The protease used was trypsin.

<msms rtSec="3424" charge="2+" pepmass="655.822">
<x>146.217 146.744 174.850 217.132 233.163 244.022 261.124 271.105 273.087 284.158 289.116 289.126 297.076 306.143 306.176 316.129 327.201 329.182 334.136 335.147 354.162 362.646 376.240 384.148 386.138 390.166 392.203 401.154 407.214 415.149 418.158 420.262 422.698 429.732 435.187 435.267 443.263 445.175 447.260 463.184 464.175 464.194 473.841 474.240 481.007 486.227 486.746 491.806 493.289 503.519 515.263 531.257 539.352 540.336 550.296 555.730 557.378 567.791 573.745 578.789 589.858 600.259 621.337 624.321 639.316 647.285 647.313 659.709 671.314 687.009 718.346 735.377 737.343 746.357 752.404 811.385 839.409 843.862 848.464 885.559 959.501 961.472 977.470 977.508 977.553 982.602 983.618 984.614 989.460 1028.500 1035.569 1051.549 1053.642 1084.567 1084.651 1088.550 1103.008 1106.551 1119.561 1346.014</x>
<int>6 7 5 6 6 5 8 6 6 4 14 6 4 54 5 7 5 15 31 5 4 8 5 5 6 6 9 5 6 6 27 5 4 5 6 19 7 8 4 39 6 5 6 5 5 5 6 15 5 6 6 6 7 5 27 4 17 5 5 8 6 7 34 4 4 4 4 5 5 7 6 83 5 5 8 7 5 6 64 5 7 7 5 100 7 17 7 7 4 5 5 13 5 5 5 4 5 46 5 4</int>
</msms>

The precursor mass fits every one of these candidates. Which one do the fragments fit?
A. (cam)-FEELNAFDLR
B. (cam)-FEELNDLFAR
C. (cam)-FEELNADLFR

Option C, (cam)-FEELNADLFR. Per candidate, the matched b and y ions number 8 for A, 7 for B and 10 for C.

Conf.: probable, 85%
Peaks accounted for: y3 (435.27) | y4 (550.30) | y5 (621.34) | y6 (735.38) | y7 (848.46) | y8 (977.51) | y9 (1106.55) | b2 (334.14) | b3 (463.18) | b8 (989.46) | y6-NH3 (718.35) | y8-H2O (959.50) | y9-H2O (1088.55) | b2-H2O (316.13) | b3-H2O (445.18) | a2 (306.14) | a3 (435.19) | parent-NH3++ (647.31)